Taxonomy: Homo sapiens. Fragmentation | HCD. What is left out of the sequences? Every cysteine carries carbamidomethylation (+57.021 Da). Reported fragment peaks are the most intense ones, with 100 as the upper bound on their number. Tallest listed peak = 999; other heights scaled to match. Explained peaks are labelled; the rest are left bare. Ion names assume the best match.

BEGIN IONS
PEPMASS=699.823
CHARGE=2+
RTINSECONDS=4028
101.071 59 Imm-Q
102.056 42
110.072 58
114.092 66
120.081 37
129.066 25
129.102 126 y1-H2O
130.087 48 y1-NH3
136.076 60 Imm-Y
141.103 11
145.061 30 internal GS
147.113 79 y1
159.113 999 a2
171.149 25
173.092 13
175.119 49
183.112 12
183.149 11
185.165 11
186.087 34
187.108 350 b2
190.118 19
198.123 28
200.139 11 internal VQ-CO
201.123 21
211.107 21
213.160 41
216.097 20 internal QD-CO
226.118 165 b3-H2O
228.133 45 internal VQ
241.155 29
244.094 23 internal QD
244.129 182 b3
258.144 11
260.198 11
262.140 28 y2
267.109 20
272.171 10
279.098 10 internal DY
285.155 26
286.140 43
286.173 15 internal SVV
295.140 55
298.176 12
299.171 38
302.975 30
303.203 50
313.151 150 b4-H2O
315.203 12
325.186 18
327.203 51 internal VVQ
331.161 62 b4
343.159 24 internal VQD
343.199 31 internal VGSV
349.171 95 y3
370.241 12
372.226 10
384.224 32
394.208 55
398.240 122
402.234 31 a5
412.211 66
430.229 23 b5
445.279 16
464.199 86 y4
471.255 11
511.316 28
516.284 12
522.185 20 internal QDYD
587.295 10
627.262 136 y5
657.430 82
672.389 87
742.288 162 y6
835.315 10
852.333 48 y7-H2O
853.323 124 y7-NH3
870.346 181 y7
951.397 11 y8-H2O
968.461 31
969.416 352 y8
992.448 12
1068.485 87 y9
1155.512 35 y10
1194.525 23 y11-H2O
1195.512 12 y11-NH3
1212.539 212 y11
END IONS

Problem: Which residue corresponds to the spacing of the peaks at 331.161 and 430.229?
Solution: Between the peaks lies a gap of 99.068, matching valine (V), for which the residue mass is 99.068.

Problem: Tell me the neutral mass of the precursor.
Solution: Neutral mass: 1397.631 Da; formula: (m/z − 1.00728) × 2.

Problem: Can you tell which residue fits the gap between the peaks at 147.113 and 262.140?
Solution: A gap of 115.027 fits aspartate (D), residue mass 115.027.

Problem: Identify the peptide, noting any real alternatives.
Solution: SVGSVVQDYDSDK (prob. 0.99)